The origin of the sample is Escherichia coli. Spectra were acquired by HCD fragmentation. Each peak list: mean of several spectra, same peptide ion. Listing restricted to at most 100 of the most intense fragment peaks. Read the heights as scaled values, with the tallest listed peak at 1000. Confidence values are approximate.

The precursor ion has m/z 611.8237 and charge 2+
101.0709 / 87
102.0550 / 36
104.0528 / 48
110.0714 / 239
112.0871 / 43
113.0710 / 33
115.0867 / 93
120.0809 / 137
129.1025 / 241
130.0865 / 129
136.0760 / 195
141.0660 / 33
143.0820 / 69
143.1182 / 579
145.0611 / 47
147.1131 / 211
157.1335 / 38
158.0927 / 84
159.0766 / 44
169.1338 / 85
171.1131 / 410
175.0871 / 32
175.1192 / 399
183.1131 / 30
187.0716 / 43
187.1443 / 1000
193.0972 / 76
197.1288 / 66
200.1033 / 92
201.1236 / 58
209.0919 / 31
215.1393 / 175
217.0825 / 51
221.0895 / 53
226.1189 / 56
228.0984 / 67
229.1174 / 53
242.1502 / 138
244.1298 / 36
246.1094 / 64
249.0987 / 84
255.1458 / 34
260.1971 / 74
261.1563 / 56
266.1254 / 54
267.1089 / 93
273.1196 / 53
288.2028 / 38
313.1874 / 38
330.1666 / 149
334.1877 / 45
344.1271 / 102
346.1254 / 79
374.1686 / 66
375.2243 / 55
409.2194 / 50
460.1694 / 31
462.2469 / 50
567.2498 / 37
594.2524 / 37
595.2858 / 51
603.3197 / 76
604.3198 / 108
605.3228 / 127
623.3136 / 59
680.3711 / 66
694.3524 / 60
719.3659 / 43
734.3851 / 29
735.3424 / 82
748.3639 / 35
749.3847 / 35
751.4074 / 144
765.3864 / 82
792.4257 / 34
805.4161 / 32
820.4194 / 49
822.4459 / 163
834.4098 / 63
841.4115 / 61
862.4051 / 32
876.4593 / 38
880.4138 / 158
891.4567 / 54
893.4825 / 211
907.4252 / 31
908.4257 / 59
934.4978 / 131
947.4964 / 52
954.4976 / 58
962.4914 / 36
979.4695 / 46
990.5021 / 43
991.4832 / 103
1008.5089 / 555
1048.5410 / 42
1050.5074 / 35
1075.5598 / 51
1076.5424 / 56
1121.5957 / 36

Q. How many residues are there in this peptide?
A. Number of residues: 13.

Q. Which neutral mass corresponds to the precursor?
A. The value is 1221.633 Da, the product of (m/z − 1.00728) and 2.

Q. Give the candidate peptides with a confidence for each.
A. TLDAAAALAAANK with a sodium ion in place of a proton (+21.982 Da); the site is not settled (99%)

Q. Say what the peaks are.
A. 680.3711 is y7, 751.4074 is y8 +A, 822.4459 is y9 +A, 893.4825 is y10 +A, 1008.5089 is y11 +D, 1121.5957 is y12 +L, 215.1393 is b2 +TL, 330.1666 is b3 +D, 734.3851 is y8-NH3, 805.4161 is y9-NH3, 876.4593 is y10-NH3, 990.5021 is y11-H2O, 991.4832 is y11-NH3, 197.1288 is b2-H2O, 187.1443 is a2

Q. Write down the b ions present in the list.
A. b2 and b3.

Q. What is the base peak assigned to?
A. m/z 187.1443 is due to a2, that is, the first 2 residues (TL), charge 1+, minus CO.